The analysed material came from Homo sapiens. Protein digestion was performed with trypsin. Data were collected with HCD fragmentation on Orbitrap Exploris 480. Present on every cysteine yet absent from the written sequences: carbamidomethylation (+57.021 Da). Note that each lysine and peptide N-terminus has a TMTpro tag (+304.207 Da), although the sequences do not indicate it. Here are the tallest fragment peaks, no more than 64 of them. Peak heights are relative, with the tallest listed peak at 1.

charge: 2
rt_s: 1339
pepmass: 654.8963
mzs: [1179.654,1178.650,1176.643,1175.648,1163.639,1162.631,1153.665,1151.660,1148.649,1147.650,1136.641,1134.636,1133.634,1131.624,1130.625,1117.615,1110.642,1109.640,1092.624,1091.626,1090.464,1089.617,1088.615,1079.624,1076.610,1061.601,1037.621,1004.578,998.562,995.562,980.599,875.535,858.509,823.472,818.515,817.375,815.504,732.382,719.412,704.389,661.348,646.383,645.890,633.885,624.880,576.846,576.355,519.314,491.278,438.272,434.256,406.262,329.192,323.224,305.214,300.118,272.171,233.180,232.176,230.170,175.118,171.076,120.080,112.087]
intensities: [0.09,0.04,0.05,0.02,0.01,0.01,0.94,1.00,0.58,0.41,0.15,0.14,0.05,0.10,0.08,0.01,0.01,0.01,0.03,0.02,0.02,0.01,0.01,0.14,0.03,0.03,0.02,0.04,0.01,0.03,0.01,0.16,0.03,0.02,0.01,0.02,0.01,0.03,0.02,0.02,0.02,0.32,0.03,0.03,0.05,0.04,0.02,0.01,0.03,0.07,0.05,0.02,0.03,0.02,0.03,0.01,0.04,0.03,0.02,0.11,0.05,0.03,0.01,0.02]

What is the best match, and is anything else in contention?
* EGGKGPR (prob. 95%)

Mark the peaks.
646.383 is prec-NH3²⁺; 875.535 is y6; 438.272 is y6²⁺; 434.256 is b1; 175.118 is y1; 272.171 is y2; 305.214 is intact tag; 329.192 is y3; 645.890 is prec-H2O²⁺; 858.509 is y6-NH3; 491.278 is b2; 112.087 is Imm-R-NH3; 1037.621 is b5; 406.262 is a1; 519.314 is b5²⁺; 818.515 is y5; 980.599 is b4

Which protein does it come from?
Collagen alpha-1(I) chain (COL1A1, P02452), residues 904 to 910; the same sequence is also encoded elsewhere (other genes: 1).

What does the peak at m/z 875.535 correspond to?
The signal at m/z 875.535 is annotated y6: the last 6 residues (GGKGPR), charge 1+.

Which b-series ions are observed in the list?
b1, b2, b4 and b5.